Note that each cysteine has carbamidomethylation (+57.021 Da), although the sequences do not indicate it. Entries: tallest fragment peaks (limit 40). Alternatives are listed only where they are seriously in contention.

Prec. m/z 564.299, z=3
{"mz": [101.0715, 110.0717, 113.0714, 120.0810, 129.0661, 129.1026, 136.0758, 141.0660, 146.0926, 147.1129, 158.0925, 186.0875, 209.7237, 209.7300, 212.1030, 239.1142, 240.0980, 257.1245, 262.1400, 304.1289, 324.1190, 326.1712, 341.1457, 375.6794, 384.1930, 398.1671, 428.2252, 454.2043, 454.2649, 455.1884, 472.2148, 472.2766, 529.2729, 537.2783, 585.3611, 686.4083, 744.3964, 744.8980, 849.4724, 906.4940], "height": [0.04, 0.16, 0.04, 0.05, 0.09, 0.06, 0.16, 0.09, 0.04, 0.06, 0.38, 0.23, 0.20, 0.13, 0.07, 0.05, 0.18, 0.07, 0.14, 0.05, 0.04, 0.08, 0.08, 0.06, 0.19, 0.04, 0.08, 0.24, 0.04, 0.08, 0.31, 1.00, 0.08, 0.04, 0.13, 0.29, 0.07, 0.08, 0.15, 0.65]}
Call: (carb)-NWKNAKGYTIPLDK
Confidence in the match: 90%
Mods: carbamylation on the N-terminus | Bond coverage: 7 of 13 | Organism: Homo sapiens | Residues the ladder does not order: N1-K6, P11-L12
Ion assignments:
129.1026  y1-H2O
136.0758  immonium Y
147.1129  y1
158.0925  internal NA-CO
186.0875  internal NA
262.1400  y2
326.1712  internal PLD
454.2649  y4-H2O
472.2766  y4
585.3611  y5
686.4083  y6
849.4724  y7
906.4940  y8

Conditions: Organism: Homo sapiens. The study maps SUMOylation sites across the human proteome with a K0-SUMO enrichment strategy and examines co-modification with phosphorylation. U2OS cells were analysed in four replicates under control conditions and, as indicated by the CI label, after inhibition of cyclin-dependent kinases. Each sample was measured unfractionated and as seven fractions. Sample details: strain: U2OS; material: cells; extract: SUMO-modified peptides enriched; method: Q Exactive HF, fractionated; fraction: fraction 3. Fragmentation used: HCD.